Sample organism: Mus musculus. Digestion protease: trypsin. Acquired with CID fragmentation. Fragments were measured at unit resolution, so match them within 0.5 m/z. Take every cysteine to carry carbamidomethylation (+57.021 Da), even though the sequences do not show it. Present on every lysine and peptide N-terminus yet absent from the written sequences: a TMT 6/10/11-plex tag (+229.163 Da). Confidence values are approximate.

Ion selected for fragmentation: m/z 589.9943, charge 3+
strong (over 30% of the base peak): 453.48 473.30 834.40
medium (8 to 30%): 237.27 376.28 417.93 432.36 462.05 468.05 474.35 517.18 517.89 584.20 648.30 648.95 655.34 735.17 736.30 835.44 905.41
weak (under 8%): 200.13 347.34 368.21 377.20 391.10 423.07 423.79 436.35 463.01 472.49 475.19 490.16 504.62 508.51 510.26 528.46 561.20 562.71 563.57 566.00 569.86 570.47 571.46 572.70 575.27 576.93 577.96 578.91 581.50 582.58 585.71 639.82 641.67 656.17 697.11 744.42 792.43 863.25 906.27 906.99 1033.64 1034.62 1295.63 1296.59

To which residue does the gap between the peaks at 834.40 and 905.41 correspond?
The separation is 71.01, consistent with alanine (A) at residue mass 71.04.

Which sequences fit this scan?
YDNLVAQFDPK
Conf.: confident, 99%

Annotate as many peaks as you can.
* 237.27 = y2^2
* 376.28 = y1
* 377.20 = y1 M+1
* 417.93 = b5^2
* 432.36 = y5^2
* 453.48 = b6^2
* 468.05 = y6^2
* 473.30 = y2
* 474.35 = y2 M+1
* 490.16 = b2-H2O
* 517.18 = y7^2 or b7^2
* 584.20 = precursor-H2O^3
* 648.30 = b9^2
* 735.17 = b4 or y4
* 834.40 = b5
* 835.44 = b5 M+1
* 863.25 = y5
* 905.41 = b6
* 906.27 = b6 M+1
* 1295.63 = b9

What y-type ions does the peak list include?
y1, y2, y5 and y6.

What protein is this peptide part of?
Histidine--tRNA ligase, mitochondrial (Hars2, Q99KK9), residues 363 to 373.

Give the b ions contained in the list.
b5, b6 and b9.

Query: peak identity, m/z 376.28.
Identity of m/z 376.28: y1 - the last residue (K), charge 1+.